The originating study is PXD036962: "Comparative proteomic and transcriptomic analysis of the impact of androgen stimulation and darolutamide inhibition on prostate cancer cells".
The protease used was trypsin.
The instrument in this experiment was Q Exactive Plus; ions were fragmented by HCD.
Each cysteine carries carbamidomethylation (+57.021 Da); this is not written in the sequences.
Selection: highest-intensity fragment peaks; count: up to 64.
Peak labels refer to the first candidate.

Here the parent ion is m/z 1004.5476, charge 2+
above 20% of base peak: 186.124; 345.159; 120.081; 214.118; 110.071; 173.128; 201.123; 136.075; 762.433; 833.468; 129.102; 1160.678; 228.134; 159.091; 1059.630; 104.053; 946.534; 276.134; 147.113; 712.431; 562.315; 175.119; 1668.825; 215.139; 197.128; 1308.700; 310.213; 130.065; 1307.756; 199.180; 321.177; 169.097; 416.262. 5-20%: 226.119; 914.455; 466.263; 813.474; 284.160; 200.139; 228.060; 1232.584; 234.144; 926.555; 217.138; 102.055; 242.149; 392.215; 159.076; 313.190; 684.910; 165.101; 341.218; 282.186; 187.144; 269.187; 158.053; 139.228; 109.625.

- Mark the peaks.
  147.113 y1 +K; 234.144 y2 +S; 321.177 y3 +S; 392.215 y4 +A; 562.315 y6 +GL; 762.433 y8 +SL; 833.468 y9 +A; 1059.630 y11 +LL; 1160.678 y12 +T; 1307.756 y13 +F; 214.118 b2 +NV; 345.159 b3 +M; 129.102 y1-H2O; 186.124 a2; 242.149 internal GLA; 102.055 imm E; 104.053 imm M; 120.081 imm F

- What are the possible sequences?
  {"NVMLENFTLLASLGLASSK": "99%"}

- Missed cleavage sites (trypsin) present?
  No.

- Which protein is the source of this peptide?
  Zinc finger protein 419 (ZNF419, Q96HQ0), residues 54 to 72 (other genes whose proteins hold it: 1).